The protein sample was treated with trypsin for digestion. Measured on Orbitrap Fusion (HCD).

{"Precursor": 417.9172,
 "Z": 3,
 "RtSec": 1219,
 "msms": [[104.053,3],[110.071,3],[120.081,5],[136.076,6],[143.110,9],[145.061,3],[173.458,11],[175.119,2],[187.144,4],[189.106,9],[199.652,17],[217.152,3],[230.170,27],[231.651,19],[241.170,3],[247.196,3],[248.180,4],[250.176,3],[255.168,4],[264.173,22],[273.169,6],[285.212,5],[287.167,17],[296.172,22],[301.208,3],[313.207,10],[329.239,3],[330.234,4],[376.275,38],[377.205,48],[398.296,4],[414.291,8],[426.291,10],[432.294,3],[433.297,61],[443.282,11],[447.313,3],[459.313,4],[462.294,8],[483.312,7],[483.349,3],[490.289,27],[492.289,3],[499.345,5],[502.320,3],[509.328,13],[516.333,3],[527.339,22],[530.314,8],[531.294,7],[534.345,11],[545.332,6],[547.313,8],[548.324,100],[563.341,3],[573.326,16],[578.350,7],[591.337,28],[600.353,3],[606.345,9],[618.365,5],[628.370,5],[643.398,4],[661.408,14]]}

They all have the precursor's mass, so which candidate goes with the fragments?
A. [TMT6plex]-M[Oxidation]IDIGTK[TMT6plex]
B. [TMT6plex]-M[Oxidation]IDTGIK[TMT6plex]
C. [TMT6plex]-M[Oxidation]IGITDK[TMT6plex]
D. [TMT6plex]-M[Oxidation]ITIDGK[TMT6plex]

The answer is D. b and y ions matched: 4 for A, 3 for B, 4 for C and 8 for D.

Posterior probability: 99%
Peaks accounted for:
376.275: y1
433.297: y2
217.152: y2^2+
548.324: y3
661.408: y4
377.205: b1
490.289: b2
591.337: b3
530.314: y3-H2O
531.294: y3-NH3
643.398: y4-H2O
426.291: b2-CH4SO
527.339: b3-CH4SO
573.326: b3-H2O
462.294: a2
563.341: a3
104.053: imm. M
230.170: cleaved tag